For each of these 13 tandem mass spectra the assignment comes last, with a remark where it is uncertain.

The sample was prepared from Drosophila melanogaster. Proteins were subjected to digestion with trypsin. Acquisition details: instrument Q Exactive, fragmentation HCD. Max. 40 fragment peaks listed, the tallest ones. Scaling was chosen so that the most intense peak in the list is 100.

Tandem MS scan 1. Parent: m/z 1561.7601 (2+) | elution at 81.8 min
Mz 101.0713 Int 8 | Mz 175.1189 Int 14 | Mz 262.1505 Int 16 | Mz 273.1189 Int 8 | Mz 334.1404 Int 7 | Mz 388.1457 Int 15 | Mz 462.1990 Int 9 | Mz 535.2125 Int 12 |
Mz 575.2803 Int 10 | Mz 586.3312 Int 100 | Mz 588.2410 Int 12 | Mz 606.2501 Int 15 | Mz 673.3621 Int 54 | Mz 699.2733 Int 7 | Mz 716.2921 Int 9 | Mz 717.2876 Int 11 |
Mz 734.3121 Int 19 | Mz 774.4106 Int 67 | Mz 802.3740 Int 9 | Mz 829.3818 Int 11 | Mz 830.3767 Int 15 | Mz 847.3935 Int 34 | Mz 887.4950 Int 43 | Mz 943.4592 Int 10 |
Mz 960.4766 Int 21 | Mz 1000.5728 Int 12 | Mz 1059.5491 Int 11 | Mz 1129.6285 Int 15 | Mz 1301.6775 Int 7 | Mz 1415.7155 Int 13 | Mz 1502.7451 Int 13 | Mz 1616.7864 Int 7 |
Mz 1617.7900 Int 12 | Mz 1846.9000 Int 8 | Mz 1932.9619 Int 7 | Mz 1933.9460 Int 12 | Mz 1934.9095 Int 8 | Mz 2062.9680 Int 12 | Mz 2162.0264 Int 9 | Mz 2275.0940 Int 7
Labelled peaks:
- y1, 175.1189
- y2, 262.1505
- y5, 586.3312
- y6, 673.3621
- y7, 774.4106
- y8, 887.4950
- y9, 1000.5728
- y10, 1129.6285
- y12, 1301.6775
- y14, 1415.7155
- y15, 1502.7451
- y16, 1617.7900
- y18, 1846.9000
- y20, 2062.9680
- y21, 2162.0264
- y22, 2275.0940
- b3, 273.1189
- b4, 388.1457
- b5, 535.2125
- b6, 606.2501
- b7, 734.3121
- b8, 847.3935
- b9, 960.4766
- b10, 1059.5491
- b6-H2O, 588.2410
- b7-H2O, 716.2921
- b7-NH3, 717.2876
- b8-H2O, 829.3818
- b8-NH3, 830.3767
- b9-NH3, 943.4592
- int. DFA, 334.1404
- int. QDFA, 462.1990
- immonium Q, 101.0713
Best match: SGQDFAQLLVESTQN(deam)SGGGDEIITSPNLSR via the M+1 peak [0.50]; else SGQDFAQLLVESTQ(deam)NSGGGDEIITSPNLSR via the M+1 peak [0.30]; else SGQDFAQLLVESTQNSGGGDEIITSPNLSR via the M+2 peak [0.10]
The 1 Da shift has two readings: isotope or deamidation.

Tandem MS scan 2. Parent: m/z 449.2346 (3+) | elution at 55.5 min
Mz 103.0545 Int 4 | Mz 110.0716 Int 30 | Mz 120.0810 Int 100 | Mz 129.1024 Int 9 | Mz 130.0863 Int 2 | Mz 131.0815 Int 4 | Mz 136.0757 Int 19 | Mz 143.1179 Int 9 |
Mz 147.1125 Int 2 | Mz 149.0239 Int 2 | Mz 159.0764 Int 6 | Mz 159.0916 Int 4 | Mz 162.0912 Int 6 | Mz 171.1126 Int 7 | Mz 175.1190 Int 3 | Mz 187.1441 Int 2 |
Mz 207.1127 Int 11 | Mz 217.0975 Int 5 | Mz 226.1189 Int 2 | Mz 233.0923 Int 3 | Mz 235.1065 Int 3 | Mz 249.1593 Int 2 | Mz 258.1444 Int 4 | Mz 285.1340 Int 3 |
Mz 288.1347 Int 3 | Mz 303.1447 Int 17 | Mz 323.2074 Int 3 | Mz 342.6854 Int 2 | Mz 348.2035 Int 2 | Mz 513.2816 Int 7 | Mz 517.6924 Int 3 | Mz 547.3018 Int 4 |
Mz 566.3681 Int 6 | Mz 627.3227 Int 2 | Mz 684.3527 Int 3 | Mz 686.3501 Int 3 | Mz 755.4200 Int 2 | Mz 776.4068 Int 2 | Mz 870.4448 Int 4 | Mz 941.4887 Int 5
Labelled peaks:
- y2, 303.1447
- y4, 513.2816
- y5, 627.3227
- y6, 755.4200
- y7, 870.4448
- y8, 941.4887
- b2, 235.1065
- y2-H2O, 285.1340
- b2-H2O, 217.0975
- b3-H2O, 288.1347
- a2, 207.1127
- int. SA-CO, 131.0815
- int. AV-CO, 143.1179
- int. SA, 159.0764
- int. AV, 171.1126
- int. SAV, 258.1444
- int. PLH, 348.2035
- immonium H, 110.0716
- immonium F, 120.0810
Best match: FSAVADKNPLHF [0.99]
Theoretical neutral mass: 1344.6826 Da; Bonds covered: 7 of 11

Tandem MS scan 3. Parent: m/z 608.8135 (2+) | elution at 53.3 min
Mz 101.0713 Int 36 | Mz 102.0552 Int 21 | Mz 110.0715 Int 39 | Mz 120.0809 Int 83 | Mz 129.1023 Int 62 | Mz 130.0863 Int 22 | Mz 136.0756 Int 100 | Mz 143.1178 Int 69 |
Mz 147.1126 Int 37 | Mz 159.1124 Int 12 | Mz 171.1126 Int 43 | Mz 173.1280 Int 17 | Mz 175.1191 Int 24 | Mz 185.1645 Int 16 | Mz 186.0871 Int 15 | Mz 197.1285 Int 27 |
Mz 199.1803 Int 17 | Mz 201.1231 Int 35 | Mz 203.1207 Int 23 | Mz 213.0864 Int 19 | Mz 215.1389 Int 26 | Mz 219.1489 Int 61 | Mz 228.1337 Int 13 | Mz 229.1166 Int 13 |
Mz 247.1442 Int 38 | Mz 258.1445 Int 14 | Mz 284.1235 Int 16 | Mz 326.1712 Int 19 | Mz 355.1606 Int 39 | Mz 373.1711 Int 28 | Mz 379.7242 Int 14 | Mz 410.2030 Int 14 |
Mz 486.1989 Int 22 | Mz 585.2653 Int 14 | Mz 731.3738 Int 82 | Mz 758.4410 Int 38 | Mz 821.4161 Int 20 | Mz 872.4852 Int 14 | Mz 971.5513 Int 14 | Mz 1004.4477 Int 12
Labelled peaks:
- y1, 147.1126
- y7, 731.3738
- b2, 171.1126
- b3, 258.1445
- b4, 373.1711
- y1-H2O, 129.1023
- y1-NH3, 130.0863
- b4-H2O, 355.1606
- a2, 143.1178
- int. PGE, 284.1235
- int. DIP, 326.1712
- int. PGEAM, 486.1989
- int. PGEAMV, 585.2653
- immonium E, 102.0552
Best match: GLSDIPGEAMVK [0.85]
Theoretical neutral mass: 1215.6169 Da; Bonds covered: 5 of 11

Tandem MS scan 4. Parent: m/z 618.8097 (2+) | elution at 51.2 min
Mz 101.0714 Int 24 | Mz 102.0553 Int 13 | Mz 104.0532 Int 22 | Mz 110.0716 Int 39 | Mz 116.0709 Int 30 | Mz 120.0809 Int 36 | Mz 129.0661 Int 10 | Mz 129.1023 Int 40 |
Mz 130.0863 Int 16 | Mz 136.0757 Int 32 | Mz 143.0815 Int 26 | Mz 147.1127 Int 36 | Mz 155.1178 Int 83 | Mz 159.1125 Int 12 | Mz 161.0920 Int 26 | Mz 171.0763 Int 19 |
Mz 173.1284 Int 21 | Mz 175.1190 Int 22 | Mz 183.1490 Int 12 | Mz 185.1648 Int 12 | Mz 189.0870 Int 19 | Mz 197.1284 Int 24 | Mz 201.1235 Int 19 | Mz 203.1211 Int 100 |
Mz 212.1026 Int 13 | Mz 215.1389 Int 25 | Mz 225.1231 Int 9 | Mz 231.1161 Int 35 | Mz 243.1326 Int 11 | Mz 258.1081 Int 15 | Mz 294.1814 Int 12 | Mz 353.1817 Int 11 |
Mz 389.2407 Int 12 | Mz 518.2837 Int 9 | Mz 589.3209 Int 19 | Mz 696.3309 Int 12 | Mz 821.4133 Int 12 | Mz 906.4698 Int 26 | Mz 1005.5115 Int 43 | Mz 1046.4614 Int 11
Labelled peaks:
- y1, 147.1127
- y3, 389.2407
- y4, 518.2837
- y5, 589.3209
- y9, 1005.5115
- b2, 231.1161
- y1-H2O, 129.1023
- y1-NH3, 130.0863
- a2, 203.1211
- immonium E, 102.0553
- immonium M, 104.0532
Best match: VMSDTIAELEK via the M+1 peak [0.90]
Theoretical neutral mass: 1234.6115 Da; Bonds covered: 5 of 10

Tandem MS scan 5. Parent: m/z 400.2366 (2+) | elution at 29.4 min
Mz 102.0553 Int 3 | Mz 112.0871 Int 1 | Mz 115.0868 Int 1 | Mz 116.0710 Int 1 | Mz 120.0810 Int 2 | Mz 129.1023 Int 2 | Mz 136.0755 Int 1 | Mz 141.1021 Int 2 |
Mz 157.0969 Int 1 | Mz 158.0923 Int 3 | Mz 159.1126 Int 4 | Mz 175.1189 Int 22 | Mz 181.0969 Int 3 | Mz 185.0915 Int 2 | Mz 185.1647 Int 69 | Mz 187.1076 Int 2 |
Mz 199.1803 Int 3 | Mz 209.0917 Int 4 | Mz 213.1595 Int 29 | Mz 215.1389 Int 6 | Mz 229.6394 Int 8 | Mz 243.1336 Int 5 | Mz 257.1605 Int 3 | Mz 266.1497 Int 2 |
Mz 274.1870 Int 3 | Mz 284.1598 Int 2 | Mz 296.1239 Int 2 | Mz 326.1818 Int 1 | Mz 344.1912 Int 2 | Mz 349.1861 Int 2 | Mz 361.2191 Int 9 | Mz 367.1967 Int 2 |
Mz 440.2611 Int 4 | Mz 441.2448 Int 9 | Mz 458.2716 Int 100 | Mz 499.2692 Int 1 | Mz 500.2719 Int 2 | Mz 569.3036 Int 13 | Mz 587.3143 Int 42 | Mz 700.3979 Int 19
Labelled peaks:
- y1, 175.1189
- y2, 274.1870
- y3, 361.2191
- y4, 458.2716
- y4^2, 229.6394
- y5, 587.3143
- y6, 700.3979
- b2, 213.1595
- y1-NH3, 158.0923
- y2-NH3, 257.1605
- y3-NH3, 344.1912
- y4-H2O, 440.2611
- y4-NH3, 441.2448
- y5-H2O, 569.3036
- a2, 185.1647
- int. PS-CO, 157.0969
- int. SV-CO, 159.1126
- int. PS, 185.0915
- int. SV, 187.1076
- int. LE-CO, 215.1389
- int. LE, 243.1336
- int. PSV-H2O, 266.1497
- int. PSV, 284.1598
- immonium E, 102.0553
- immonium R-NH3, 112.0871
Best match: VLEPSVR [0.99]
Theoretical neutral mass: 798.4600 Da; Bonds covered: 6 of 6

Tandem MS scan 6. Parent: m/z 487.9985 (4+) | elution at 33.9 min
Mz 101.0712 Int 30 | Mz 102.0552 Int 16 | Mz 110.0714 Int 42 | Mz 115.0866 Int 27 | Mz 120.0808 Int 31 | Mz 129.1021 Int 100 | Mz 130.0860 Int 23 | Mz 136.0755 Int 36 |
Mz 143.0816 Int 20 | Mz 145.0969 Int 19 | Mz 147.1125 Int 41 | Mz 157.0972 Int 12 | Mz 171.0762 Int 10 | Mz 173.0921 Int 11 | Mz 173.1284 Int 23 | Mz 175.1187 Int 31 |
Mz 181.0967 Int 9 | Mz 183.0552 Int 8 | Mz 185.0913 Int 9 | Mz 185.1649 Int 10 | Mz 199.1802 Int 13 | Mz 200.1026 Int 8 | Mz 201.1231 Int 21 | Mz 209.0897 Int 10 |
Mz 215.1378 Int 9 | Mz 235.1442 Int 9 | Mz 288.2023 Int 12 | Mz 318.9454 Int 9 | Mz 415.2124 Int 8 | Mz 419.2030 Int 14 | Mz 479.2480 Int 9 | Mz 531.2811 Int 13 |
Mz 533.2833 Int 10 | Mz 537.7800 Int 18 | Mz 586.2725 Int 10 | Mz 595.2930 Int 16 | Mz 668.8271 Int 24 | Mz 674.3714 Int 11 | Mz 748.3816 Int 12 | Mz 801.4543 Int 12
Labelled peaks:
- y1, 147.1125
- y6, 674.3714
- y15^3, 531.2811
- b2, 143.0816
- y1-H2O, 129.1021
- y1-NH3, 130.0860
- a2, 115.0866
- immonium Q, 101.0712
- immonium E, 102.0552
- immonium H, 110.0714
Best match: AAQSPSSSAHLHTPETSLK [0.60]

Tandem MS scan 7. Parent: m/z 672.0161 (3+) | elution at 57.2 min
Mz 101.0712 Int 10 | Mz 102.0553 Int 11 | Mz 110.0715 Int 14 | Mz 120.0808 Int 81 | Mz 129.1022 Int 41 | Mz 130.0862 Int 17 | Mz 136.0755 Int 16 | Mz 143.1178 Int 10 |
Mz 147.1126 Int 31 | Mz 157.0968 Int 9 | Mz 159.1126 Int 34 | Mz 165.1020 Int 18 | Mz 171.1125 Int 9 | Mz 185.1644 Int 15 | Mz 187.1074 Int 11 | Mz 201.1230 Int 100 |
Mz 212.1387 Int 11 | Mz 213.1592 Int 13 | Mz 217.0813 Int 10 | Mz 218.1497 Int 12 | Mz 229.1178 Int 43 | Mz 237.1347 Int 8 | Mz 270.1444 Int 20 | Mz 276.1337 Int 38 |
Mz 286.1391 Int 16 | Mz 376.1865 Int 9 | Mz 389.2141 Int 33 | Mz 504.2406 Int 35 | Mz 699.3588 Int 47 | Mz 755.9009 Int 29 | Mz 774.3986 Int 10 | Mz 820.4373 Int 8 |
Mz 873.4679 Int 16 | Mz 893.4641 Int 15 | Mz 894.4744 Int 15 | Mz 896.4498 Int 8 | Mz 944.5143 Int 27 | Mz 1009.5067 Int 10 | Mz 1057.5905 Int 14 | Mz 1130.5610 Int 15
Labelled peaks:
- y1, 147.1126
- y2, 218.1497
- y4, 389.2141
- y17^2, 893.4641
- b2, 229.1178
- b3, 376.1865
- b4, 504.2406
- b13^2, 699.3588
- b14^2, 755.9009
- y1-H2O, 129.1022
- y1-NH3, 130.0862
- a2, 201.1230
- int. LG-CO, 143.1178
- int. LG, 171.1125
- int. FQ, 276.1337
- int. GIN(deam), 286.1391
- immonium Q, 101.0712
- immonium F, 120.0808
Best match: DIFQLGPRPTNTGIN(deam)GNAK [0.60]; else DIFQLGPRPTN(deam)TGINGNAK [0.20]
Same sequence; the site is what is uncertain.

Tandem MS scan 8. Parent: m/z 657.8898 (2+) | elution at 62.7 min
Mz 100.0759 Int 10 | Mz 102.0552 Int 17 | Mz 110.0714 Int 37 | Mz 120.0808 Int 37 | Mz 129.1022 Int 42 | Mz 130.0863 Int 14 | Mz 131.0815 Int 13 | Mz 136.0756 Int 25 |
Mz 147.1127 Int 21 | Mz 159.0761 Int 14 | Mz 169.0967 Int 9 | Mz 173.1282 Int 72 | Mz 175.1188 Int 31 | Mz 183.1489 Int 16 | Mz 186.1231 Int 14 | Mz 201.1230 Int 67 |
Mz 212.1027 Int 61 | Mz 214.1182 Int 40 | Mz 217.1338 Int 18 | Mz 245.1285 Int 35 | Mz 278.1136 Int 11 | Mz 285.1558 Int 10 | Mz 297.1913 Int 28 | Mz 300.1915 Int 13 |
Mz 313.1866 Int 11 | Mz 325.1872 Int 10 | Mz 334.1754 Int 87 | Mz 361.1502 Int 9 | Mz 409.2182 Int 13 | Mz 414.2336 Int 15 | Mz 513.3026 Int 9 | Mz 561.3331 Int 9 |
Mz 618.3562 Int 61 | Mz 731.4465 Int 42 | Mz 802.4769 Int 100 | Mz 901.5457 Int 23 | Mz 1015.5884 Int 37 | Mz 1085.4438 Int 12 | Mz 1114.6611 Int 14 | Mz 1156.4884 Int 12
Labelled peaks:
- y1, 175.1188
- y5, 561.3331
- y6, 618.3562
- y7, 731.4465
- y8, 802.4769
- y9, 901.5457
- y10, 1015.5884
- y11, 1114.6611
- b2, 201.1230
- b3, 300.1915
- b4, 414.2336
- b5, 513.3026
- a2, 173.1282
- int. VN-CO, 186.1231
- int. VN, 214.1182
- int. NVA, 285.1558
- int. VNV, 313.1866
Best match: SIVNVAIGSVTVR [0.99]
Theoretical neutral mass: 1313.7667 Da; Bonds covered: 8 of 12

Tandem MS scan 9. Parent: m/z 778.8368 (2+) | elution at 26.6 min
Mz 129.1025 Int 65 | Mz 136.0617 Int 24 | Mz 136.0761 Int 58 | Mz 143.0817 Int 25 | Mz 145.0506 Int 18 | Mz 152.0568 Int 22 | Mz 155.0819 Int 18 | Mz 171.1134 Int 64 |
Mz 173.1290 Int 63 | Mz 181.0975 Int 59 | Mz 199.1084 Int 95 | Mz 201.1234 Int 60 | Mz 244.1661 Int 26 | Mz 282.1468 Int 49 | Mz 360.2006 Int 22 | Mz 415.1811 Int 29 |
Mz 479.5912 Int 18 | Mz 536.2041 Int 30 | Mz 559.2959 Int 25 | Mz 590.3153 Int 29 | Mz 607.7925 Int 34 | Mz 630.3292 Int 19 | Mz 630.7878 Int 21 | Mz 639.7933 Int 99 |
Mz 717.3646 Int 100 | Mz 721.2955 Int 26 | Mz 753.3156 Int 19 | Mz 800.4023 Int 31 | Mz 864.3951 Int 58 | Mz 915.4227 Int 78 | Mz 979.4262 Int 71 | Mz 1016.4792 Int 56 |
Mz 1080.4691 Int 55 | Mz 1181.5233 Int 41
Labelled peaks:
- y3, 360.2006
- y5, 559.2959
- y6, 630.3292
- y7, 717.3646
- y8, 864.3951
- y9, 979.4262
- y10, 1080.4691
- y11, 1181.5233
- y12^2, 639.7933
- y8-CH4SO, 800.4023
- y9-CH4SO, 915.4227
- y10-CH4SO, 1016.4792
- y12-CH4SO^2, 607.7925
- y12-H2O^2, 630.7878
- int. DPTT, 415.1811
- immonium Y, 136.0761
Best match: YDPTTN(deam)M(ox)SAQAANR [0.99]
Theoretical neutral mass: 1555.6573 Da; Bonds covered: 9 of 13

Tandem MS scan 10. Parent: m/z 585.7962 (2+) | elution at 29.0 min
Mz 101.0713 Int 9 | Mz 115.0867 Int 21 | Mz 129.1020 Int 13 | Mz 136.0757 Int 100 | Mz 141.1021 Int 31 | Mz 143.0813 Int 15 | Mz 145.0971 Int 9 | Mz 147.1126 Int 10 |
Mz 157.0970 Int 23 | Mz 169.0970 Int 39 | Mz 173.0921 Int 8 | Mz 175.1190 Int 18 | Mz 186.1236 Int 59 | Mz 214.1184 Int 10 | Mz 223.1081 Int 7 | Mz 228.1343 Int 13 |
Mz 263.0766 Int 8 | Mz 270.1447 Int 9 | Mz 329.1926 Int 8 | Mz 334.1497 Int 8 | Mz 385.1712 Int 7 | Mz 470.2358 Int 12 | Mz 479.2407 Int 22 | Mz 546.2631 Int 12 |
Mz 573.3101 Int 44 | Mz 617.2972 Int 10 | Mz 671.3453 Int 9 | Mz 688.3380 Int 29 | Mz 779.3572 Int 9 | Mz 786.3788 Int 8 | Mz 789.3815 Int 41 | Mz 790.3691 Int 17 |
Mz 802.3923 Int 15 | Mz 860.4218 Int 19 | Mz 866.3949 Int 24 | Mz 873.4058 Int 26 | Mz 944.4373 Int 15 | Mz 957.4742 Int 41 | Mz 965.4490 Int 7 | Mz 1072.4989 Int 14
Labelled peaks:
- y1, 175.1190
- y7, 573.3101
- y8, 688.3380
- y9, 789.3815
- y10, 860.4218
- y11, 957.4742
- y11^2, 479.2407
- b2, 214.1184
- y11-H2O^2, 470.2358
- a2, 186.1236
- int. GGL, 228.1343
- int. PAT, 270.1447
- int. PATN(deam), 385.1712
Best match: NVPATN(deam)GGGGGLR [0.99]
Theoretical neutral mass: 1169.5789 Da; Bonds covered: 6 of 12

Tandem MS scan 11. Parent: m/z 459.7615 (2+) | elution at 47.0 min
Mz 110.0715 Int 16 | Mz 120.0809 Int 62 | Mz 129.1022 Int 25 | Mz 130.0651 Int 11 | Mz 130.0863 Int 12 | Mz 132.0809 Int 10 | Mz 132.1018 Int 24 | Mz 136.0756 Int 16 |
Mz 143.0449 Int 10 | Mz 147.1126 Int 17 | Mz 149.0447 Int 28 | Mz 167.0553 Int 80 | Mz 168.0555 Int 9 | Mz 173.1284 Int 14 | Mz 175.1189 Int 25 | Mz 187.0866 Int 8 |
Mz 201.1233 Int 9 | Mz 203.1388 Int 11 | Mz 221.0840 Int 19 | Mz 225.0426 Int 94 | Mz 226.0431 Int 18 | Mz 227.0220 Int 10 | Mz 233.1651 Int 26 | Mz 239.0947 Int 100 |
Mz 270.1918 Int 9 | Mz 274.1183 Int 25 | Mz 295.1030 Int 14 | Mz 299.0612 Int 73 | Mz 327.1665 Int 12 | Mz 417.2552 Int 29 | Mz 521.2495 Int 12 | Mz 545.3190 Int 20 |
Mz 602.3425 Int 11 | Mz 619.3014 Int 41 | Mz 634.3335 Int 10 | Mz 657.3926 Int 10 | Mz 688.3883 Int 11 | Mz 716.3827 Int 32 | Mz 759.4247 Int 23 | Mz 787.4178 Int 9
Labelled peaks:
- y1, 132.1018
- y2, 203.1388
- b2, 270.1918
- b4, 545.3190
- b5, 602.3425
- b6, 716.3827
- b7, 787.4178
- a6, 688.3883
- a7, 759.4247
- immonium F, 120.0809
Best match: RLFQGNAL [0.90]
Theoretical neutral mass: 917.5083 Da; Bonds covered: 5 of 7

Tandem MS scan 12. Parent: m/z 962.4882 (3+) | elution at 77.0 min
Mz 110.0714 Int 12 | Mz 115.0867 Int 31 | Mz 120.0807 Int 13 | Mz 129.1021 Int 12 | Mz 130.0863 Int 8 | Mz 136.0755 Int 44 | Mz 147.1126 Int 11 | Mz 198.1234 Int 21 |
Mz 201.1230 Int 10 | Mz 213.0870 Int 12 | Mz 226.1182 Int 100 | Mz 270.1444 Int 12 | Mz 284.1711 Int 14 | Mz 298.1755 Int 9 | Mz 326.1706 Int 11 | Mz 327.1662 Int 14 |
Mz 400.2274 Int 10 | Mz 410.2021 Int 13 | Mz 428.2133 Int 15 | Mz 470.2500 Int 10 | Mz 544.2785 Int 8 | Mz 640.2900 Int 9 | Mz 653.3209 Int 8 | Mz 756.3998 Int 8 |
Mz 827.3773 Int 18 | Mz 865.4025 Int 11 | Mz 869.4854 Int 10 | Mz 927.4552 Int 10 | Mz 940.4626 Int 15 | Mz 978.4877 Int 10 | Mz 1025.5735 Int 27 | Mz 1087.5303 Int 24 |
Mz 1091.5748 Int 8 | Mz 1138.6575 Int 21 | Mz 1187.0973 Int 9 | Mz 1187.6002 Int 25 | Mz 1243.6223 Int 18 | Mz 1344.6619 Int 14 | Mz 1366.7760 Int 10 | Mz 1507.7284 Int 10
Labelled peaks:
- y1, 147.1126
- y2, 284.1711
- y3, 470.2500
- y6, 827.3773
- y8, 1087.5303
- y10, 1243.6223
- y11, 1344.6619
- y12, 1507.7284
- y20^2, 1187.0973
- b9, 940.4626
- y1-H2O, 129.1021
- y1-NH3, 130.0863
- b3-H2O, 270.1444
- int. SLP, 298.1755
- int. PDI, 326.1706
- int. PQT, 327.1662
- int. PQTT, 428.2133
- int. PQTTPD, 640.2900
- int. PQPQTT, 653.3209
- immonium H, 110.0714
- immonium F, 120.0807
- immonium Y, 136.0755
- y20^2+i, 1187.6002
Best match: SSLPQPQTTPDILYTGVFINNEWHK [0.90]
Theoretical neutral mass: 2884.4396 Da; Bonds covered: 10 of 24

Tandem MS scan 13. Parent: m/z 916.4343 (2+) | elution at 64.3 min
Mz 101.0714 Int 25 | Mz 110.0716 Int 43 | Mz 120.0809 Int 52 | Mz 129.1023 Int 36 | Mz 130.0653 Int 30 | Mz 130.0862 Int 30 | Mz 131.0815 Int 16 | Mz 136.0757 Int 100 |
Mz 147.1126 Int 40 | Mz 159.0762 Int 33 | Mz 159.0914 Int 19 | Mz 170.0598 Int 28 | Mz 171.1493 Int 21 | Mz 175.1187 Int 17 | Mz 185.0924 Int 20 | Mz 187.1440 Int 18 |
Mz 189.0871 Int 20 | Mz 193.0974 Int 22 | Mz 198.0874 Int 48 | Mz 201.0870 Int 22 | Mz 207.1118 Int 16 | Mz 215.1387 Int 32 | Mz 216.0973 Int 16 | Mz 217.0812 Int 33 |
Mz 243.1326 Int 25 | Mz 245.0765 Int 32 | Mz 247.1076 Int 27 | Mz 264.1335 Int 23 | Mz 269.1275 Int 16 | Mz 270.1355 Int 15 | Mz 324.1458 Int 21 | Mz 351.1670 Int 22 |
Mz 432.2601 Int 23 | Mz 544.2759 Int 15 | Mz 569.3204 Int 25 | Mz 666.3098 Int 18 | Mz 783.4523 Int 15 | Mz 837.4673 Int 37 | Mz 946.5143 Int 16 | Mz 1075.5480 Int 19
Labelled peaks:
- y1, 147.1126
- y6, 666.3098
- y1-H2O, 129.1023
- y1-NH3, 130.0862
- a1, 101.0714
- a2, 264.1335
- immonium F, 120.0809
- immonium Y, 136.0757
Best match: QYAEENGLLFMETSAK via the M+1 peak [0.35]